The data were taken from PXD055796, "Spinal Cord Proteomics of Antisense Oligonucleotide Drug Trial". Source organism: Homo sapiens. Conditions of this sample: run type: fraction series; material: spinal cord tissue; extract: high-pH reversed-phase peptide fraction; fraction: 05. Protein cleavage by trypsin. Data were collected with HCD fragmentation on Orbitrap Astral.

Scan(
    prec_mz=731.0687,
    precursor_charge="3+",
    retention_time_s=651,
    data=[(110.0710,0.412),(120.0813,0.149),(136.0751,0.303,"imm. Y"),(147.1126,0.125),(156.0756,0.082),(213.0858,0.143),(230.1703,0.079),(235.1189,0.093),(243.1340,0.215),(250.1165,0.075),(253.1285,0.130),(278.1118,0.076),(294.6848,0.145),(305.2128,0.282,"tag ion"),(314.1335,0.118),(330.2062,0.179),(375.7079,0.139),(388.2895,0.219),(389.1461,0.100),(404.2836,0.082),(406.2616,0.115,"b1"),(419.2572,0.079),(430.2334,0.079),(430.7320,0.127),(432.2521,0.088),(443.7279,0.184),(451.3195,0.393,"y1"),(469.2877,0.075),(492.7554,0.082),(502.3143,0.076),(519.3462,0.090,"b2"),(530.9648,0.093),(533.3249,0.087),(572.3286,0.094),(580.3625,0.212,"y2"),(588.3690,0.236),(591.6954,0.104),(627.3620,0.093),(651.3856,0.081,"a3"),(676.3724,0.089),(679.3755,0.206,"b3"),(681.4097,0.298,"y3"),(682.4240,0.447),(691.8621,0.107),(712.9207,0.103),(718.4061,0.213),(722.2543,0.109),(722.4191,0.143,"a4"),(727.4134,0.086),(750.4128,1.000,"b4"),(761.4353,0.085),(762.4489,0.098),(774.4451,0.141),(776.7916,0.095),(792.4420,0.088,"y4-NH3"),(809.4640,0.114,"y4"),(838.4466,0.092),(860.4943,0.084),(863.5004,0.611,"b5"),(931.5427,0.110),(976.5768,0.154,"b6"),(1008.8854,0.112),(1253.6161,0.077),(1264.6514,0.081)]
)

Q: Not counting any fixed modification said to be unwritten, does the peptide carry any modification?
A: Yes. Reportable: a TMTpro tag on the N-terminus, carbamidomethylation on C3 and a TMTpro tag on K13.

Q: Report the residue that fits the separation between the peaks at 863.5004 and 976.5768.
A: Difference 113.0764, in line with leucine or isoleucine (L/I) (residue mass 113.0841).

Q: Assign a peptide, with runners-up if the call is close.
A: {"[TMTpro]-TIC[Carbamidomethyl]AILENYQTEK[TMTpro]": "99%"}

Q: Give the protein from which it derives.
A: Serine--tRNA ligase, cytoplasmic (SARS1, P49591), residues 436 to 448.

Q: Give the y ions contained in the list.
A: y1, y2, y3 and y4.